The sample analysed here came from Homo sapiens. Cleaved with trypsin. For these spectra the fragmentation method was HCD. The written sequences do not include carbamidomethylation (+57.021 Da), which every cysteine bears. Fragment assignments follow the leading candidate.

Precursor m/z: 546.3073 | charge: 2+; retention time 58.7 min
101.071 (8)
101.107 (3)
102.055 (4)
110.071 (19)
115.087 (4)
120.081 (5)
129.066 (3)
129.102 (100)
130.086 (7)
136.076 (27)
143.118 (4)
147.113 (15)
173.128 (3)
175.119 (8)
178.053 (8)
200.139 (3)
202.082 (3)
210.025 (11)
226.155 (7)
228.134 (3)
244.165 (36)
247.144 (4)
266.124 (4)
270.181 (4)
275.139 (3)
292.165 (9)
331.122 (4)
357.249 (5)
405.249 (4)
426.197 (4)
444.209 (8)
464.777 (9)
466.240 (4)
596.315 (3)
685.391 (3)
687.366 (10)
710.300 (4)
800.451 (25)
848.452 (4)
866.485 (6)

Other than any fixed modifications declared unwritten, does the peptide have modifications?
No modification to report.

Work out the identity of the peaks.
147.113 [y1 +K], 244.165 [y2 +P], 357.249 [y3 +L], 687.366 [y6 +NSE], 800.451 [y7 +L], 464.777 [y8++ +K], 292.165 [b2 +YK], 405.249 [b3 +L], 848.452 [b7], 129.102 [y1-H2O], 130.086 [y1-NH3], 226.155 [y2-H2O], 275.139 [b2-NH3], 331.122 [int(NSE)], 444.209 [int(LNSE)], 101.107 [K immonium], 102.055 [E immonium], 136.076 [Y immonium]

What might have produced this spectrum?
YKLNSELPK (prob. 0.99)

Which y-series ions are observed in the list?
y1, y2, y3, y6, y7 and y8.

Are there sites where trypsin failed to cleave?
1 (after K2).

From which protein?
Laminin subunit alpha-3 (LAMA3, Q16787), residues 2658 to 2666.

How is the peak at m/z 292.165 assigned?
Identity of m/z 292.165: b2 - the first 2 residues (YK), charge 1+.